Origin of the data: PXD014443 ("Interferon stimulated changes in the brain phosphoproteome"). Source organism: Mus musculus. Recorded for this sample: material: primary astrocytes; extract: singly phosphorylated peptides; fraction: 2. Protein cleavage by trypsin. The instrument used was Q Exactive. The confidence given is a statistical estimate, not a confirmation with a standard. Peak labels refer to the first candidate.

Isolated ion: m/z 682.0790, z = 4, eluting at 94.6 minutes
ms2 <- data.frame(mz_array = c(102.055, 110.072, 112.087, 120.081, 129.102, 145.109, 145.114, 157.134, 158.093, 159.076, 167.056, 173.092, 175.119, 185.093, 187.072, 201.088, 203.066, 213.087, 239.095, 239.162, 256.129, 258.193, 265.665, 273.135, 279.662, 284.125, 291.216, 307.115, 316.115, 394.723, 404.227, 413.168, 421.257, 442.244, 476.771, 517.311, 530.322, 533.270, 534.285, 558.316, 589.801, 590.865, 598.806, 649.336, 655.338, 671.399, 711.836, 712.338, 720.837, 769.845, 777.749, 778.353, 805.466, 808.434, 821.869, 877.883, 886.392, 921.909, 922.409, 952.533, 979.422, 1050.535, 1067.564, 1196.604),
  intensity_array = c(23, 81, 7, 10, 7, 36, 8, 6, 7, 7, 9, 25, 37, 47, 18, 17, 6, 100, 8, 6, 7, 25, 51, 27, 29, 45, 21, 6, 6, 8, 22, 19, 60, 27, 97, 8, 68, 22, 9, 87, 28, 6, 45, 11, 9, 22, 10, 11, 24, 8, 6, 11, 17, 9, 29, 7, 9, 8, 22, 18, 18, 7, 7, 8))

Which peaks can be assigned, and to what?
| m/z | ion |
|---|---|
| 175.119 | y1 +R |
| 404.227 | y3 +QT |
| 533.270 | y4 +E |
| 805.466 | y5 +K[iTRAQ4plex] |
| 952.533 | y6 +F |
| 476.771 | y6 2+ |
| 1067.564 | y7 +D |
| 534.285 | y7 2+ |
| 1196.604 | y8 +E |
| 598.806 | y8 2+ |
| 720.837 | y10 2+ +ED |
| 778.353 | y11 2+ +D |
| 821.869 | y12 2+ +S |
| 886.392 | y13 2+ +E |
| 921.909 | y14 2+ +A |
| 979.422 | y15 2+ +D |
| 258.193 | b1 +[iTRAQ4plex]-I |
| 421.257 | b2 +Y |
| 558.316 | b3 +H |
| 279.662 | b3 2+ |
| 671.399 | b4 +L |
| 442.244 | b6 2+ +PD |
| 158.093 | y1-NH3 |
| 394.723 | y5-NH3 2+ |
| 1050.535 | y7-NH3 |
| 589.801 | y8-H2O 2+ |
| 711.836 | y10-H2O 2+ |
| 769.845 | y11-NH3 2+ |
| 877.883 | y13-NH3 2+ |
| 530.322 | a3 |
| 159.076 | int DA-CO |
| 173.092 | int AE-CO |
| 185.093 | int PD-CO |
| 187.072 | int DA |
| 201.088 | int AE |
| 203.066 | int SD |
| 213.087 | int PD |
| 284.125 | int PDA |
| 316.115 | int DAE |
| 413.168 | int PDAE |
| 102.055 | imm E |
| 110.072 | imm H |
| 112.087 | imm R-NH3 |
| 120.081 | imm F |
| 145.109 | tag ion |
| 712.338 | y10-H2O 2+ M+1 |

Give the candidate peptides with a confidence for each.
[iTRAQ4plex]-IYHLPDAESDEDEDFK[iTRAQ4plex]EQTR 0.99

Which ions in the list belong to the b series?
b1, b2, b3, b4 and b6.

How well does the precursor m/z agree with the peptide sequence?
The calculated m/z comes out at 682.0762, for an error of +4.0 ppm.